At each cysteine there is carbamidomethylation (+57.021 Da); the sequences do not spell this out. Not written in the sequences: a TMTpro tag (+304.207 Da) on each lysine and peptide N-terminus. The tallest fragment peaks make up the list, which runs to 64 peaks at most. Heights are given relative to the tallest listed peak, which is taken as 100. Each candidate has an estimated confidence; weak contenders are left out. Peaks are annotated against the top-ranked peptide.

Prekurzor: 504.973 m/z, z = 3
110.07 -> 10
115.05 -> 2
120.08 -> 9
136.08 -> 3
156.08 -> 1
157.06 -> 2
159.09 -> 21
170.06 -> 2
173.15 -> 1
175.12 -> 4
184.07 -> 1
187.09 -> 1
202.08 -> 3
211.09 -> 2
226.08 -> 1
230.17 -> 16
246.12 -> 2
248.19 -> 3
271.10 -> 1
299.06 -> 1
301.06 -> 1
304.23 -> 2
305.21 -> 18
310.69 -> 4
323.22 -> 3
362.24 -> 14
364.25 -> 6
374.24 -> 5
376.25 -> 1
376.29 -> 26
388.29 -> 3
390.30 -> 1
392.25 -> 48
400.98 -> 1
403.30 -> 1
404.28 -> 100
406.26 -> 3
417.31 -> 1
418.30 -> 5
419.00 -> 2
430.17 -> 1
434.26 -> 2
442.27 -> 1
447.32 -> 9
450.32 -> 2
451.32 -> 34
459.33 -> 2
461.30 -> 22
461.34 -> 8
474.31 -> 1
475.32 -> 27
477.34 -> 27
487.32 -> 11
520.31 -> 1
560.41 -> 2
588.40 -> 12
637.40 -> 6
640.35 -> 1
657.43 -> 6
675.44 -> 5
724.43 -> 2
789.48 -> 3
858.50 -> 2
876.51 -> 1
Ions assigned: {"y1": 451.32, "b2": 475.32, "immonium W": 159.09, "tag ion": 305.21, "b1": 362.24, "b3": 588.40, "a2": 447.32, "y2": 637.40, "b4-H2O": 657.43, "b4": 675.44, "y2-NH3(2+)": 310.69, "b5": 789.48, "a3": 560.41, "y3": 724.43, "b6-H2O": 858.50, "b6": 876.51}
Proposed peptide: GILSNSWK (confident)
Molecular formula: C57[13C]14H115N13[15N]4O18; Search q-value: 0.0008; From protein: Nuclear cap-binding protein subunit 3 (NCBP3, Q53F19); Protein positions: 293-300; Neutral mass: 1511.897 Da; Order not shown by the fragments: none

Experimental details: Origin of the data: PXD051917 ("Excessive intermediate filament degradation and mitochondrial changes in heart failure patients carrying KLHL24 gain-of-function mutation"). Sample source (organism): Homo sapiens. Proteins were proteolysed with trypsin. How were the spectra acquired? On Orbitrap Exploris 480, using HCD.